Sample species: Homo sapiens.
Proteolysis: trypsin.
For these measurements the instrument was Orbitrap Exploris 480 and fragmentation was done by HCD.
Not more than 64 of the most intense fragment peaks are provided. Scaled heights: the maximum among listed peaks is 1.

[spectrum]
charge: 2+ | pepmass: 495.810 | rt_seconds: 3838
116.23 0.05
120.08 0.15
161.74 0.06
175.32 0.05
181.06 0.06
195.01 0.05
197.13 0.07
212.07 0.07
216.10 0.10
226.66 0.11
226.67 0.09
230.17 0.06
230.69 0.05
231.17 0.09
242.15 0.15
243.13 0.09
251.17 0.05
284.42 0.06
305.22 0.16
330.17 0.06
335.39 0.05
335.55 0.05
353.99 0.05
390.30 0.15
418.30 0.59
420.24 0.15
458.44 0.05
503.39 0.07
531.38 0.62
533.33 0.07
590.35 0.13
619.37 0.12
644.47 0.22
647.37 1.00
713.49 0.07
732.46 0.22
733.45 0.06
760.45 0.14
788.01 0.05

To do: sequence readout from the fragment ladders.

Given a precursor m/z of 495.810 and a charge of 2+, the neutral mass equals 989.605 Da.

The b ladder begins at 1.007 (a proton) and is read from the N-terminus:
b1 420.24: +419.23 = D with the terminal +304.21
b2 533.33: +113.09 = L/I
b3 590.35: +57.02 = G
b4 647.37: +57.02 = G
b5 760.45: +113.08 = L/I
From: last b ion; to: whole peptide (MH+ - H2O); difference: 212.15 = maybe L/I + V; order not shown

Reading, N- to C-terminus: (tmtpro)-DLGGL[212.15 Da] (unresolved stretches are given as masses). Mass does not tell L from I, so L stands for either.

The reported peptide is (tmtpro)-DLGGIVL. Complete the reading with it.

- VL: calculated 212.152, observed 212.15
Calculated mass 989.608 Da; observed 989.605 Da.

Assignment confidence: 95%
Ions assigned:
647.37,b4
732.46,a5
305.22,whole tag
420.24,b1
760.45,b5
590.35,b3
619.37,a4
231.17,y2
533.33,b2